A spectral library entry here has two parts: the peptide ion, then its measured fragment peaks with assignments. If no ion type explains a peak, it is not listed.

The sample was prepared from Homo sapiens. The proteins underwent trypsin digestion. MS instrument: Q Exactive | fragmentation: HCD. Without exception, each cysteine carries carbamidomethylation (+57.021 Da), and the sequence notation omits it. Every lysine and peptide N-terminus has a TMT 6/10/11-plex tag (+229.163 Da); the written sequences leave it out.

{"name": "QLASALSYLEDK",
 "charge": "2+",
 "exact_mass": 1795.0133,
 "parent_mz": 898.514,
 "MZ": [136.076,230.171,330.235,358.229,376.276,443.319,471.314,491.303,514.356,542.351,601.387,611.376,620.347,629.383,672.426,682.410,700.421,733.431,785.509,813.505,882.526,889.510,890.005,896.494,900.538,983.527,1035.607,1045.591,1063.602,1096.616,1167.646,1176.688,1177.690,1254.682,1305.733,1325.720,1420.756,1438.803,1439.804],
 "relInt": [0.07,1.00,0.22,0.69,0.80,0.09,0.32,0.19,0.04,0.29,0.03,0.05,0.13,0.24,0.06,0.09,0.26,0.11,0.03,0.17,0.05,0.04,0.05,0.10,0.11,0.14,0.02,0.06,0.04,0.08,0.07,0.03,0.04,0.11,0.02,0.08,0.07,0.07,0.07],
 "ion": ["Imm-Y","intact tag","a1","b1","y1","a2","b2","y2","a3","b3","a4","b4-H2O","y3","b4","a5","b5-H2O","b5","y4","a6","b6","b7-H2O","precursor-H2O²⁺","precursor-NH3²⁺","y5","b7","y6","a8","b8-H2O","b8","y7","y8","b9","b9 M+1","y9","b10","y10","b11","y11","y11 M+1"]}
Est. probability: 99%

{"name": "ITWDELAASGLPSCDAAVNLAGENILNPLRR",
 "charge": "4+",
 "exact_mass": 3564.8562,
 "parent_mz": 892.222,
 "MZ": [157.097,175.119,185.092,212.103,230.170,245.077,315.260,327.112,343.254,345.122,347.102,363.097,418.139,444.302,460.150,498.310,524.331,531.188,602.225,630.381,638.374,683.401,740.423,745.409,751.455,789.958,790.458,825.476,846.457,860.994,874.451,918.509,959.542,987.534,995.612,998.526,1042.038,1058.572,1081.561,1082.056,1090.565,1091.066,1129.610,1164.648,1175.614,1219.138,1219.635,1235.685,1254.656,1255.154,1255.653,1273.662,1462.814,1561.883],
 "relInt": [0.03,0.16,0.04,0.03,0.08,0.06,0.03,0.04,0.08,0.02,0.04,0.02,0.02,0.09,0.10,0.02,0.06,0.05,0.06,0.08,0.04,0.02,0.04,0.33,0.03,0.03,0.06,0.04,0.07,0.27,1.00,0.04,0.04,0.25,0.02,0.05,0.10,0.14,0.04,0.10,0.46,0.72,0.05,0.05,0.05,0.05,0.09,0.08,0.02,0.05,0.09,0.05,0.06,0.03],
 "ion": ["internal PS-CO","y1","internal PS","internal NP","intact tag","internal DE","a1","internal PSC-H2O","b1","internal PSC","internal CDA","internal SCD","internal CDAA","b2","internal PSCD","y8²⁺","y4-NH3","internal PSCDA","internal PSCDAA","b3","y5-NH3","y12²⁺","y13²⁺","b4","y6-NH3","y14²⁺","y14²⁺ M+1","y15²⁺","a5","y16²⁺","b5","y17²⁺","a6","b6","y8","y18²⁺","y19²⁺","b7","y20-H2O²⁺","y20-NH3²⁺","y20²⁺","y20²⁺ M+1","b8","y10-NH3","y22²⁺","y23²⁺","y23²⁺ M+1","y11-NH3","y24²⁺","y24²⁺ M+1","b10-H2O","b10","y13-NH3","y14-NH3"]}
Est. probability: 99%

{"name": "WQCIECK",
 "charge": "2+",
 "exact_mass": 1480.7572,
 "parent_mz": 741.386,
 "MZ": [230.170,376.275,388.253,416.249,516.310,536.306,544.306,647.339,665.349,676.344,704.339,778.432,789.424,817.425,938.463,946.463,1048.511,1049.500,1066.516],
 "relInt": [1.00,0.21,0.09,0.20,0.03,0.19,0.16,0.04,0.20,0.08,0.17,0.04,0.04,0.09,0.10,0.16,0.03,0.03,0.14],
 "ion": ["intact tag","y1","a1","b1","a2","y2","b2","y3-H2O","y3","a3","b3","y4","a4","b4","y5","b5","y6-H2O","y6-NH3","y6"]}
Est. probability: 99%

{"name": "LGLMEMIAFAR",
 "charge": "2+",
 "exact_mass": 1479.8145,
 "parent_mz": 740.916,
 "MZ": [120.081,158.093,175.119,191.118,217.137,219.113,229.129,230.170,245.132,246.156,261.090,315.260,316.169,343.255,374.175,376.199,392.131,393.224,400.276,431.196,447.235,464.262,485.365,505.215,513.360,577.346,616.407,644.400,708.387,745.449,773.443,837.430,876.485,904.484,968.470,989.570,1017.567,1081.553,1088.605,1138.575,1235.675],
 "relInt": [0.26,0.12,0.44,0.06,0.04,0.09,0.12,1.00,0.03,0.06,0.11,0.27,0.04,0.24,0.04,0.08,0.06,0.05,0.30,0.05,0.04,0.12,0.13,0.03,0.25,0.06,0.03,0.21,0.22,0.10,0.81,0.09,0.09,0.61,0.15,0.05,0.21,0.09,0.25,0.49,0.03],
 "ion": ["Imm-F","y1-NH3","y1","internal AF-CO","internal LM-CO","internal AF","y2-NH3","intact tag","internal LM","y2","internal ME","a1","internal MIA","b1","internal LME","y3-NH3","internal MEM","y3","b2","internal GLME","y4-NH3","y4","a3","internal LMEM","b3","y5","a4","b4","y6","a5","b5","y7","a6","b6","y8","a7","b7","y9","b8","y10","b9"]}
Est. probability: 99%

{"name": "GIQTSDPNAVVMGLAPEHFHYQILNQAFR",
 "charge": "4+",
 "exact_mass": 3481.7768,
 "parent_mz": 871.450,
 "MZ": [171.113,175.119,184.108,189.069,203.122,212.103,230.171,231.116,242.150,257.140,267.109,283.140,285.135,287.192,288.138,302.154,327.130,364.162,372.281,382.208,393.224,400.276,511.229,528.335,629.383,635.328,648.290,716.415,748.410,787.410,813.432,831.442,861.496,900.452,935.970,989.555,1021.025,1042.536,1086.544,1113.574,1152.616,1212.645,1289.676,1436.744,1573.805,1799.894],
 "relInt": [0.04,0.08,0.07,0.04,0.04,0.39,0.11,0.03,0.04,0.05,0.03,0.20,0.08,0.04,0.05,0.06,0.04,0.08,0.04,0.03,0.03,0.10,0.03,0.18,0.11,0.05,0.04,0.10,0.08,0.04,0.06,1.00,0.08,0.13,0.05,0.12,0.06,0.09,0.05,0.15,0.21,0.05,0.26,0.16,0.03,0.08],
 "ion": ["internal AV","y1","internal PN-CO","internal MG","internal VM-CO","internal PN","intact tag","internal VM","internal IQ","internal HF-CO","internal EH","internal PNA","internal HF","b1","internal VMG","internal MGL","internal DPN","internal PEH","a2","internal PNAV","y3","b2","internal PEHF","b3","b4","y5","internal PEHFH","b5","y6","y12²⁺","b6-H2O","b6","y7","y14²⁺","y15²⁺","y8","y17²⁺","b8","y18²⁺","b9","y9","b10","y10","y11","y12","y14"]}
Est. probability: 99%